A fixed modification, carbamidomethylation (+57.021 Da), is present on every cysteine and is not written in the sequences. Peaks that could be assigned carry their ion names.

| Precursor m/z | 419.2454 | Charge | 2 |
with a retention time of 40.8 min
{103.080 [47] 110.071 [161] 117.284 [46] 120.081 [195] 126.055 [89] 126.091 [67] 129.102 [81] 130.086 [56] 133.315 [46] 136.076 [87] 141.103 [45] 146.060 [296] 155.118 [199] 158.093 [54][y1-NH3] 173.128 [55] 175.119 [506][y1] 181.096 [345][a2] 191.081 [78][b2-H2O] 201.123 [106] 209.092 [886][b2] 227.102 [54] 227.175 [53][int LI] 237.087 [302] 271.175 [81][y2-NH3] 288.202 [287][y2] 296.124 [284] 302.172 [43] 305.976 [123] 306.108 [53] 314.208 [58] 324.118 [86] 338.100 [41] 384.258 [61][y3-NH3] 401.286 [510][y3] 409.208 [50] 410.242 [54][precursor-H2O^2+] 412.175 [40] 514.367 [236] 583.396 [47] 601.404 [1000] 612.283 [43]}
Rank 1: (pyro)-QPLDLIR (confidence 0.45) / (pyro)-QPIDLIR (confidence 0.45)
Measured neutral mass: 836.476 Da

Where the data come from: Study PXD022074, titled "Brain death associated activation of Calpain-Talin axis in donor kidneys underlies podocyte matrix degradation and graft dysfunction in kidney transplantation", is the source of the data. The sample under study is from Homo sapiens. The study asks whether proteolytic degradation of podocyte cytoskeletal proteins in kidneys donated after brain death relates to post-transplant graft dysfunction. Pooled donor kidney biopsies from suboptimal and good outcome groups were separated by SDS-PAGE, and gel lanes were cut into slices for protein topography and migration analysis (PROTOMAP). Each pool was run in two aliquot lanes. The sample: run type: fraction series; material: kidney cortex biopsy, pooled; fraction: gel slice 13. The proteins were cleaved with trypsin. Tandem mass spectra were obtained on Q Exactive HF.